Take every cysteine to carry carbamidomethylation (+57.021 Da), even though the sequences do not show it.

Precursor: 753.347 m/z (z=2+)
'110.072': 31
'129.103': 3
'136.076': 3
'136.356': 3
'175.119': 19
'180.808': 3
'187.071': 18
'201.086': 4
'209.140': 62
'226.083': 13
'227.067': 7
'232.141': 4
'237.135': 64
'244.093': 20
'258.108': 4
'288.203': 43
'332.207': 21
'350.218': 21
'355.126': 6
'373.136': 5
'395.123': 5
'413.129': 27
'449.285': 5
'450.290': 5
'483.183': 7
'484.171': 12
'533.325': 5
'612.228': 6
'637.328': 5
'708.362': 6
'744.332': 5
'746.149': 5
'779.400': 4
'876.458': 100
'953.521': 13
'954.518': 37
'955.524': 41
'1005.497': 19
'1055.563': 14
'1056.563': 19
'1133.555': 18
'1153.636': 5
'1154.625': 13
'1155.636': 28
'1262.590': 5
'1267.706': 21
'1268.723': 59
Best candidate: QDEGAEPAAAYDLR
How sure: 99%
Mods: none
Matched intensity: 40%
Bond coverage: 9 of 13
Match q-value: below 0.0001
Species: Paracoccus denitrificans
Observed mass: 1504.679 Da
Explained peaks: 136.076 (immonium Y); 175.119 (y1); 226.083 (b2-18); 227.067 (b2-17); 244.093 (b2); 258.108 (internal-EGA); 288.203 (y2); 355.126 (b3-18); 373.136 (b3); 413.129 (b4-17); 483.183 (b5-18); 484.171 (b5-17); 612.228 (b6-18); 637.328 (y5); 708.362 (y6); 744.332 (precursor-18(2+)); 779.400 (y7); 876.458 (y8); 1005.497 (y9); 1133.555 (y11); 1262.590 (y12)

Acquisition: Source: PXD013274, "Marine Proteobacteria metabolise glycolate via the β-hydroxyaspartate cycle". Origin (species): Paracoccus denitrificans PD1222. Protein digestion was performed with trypsin. Measured on Q Exactive.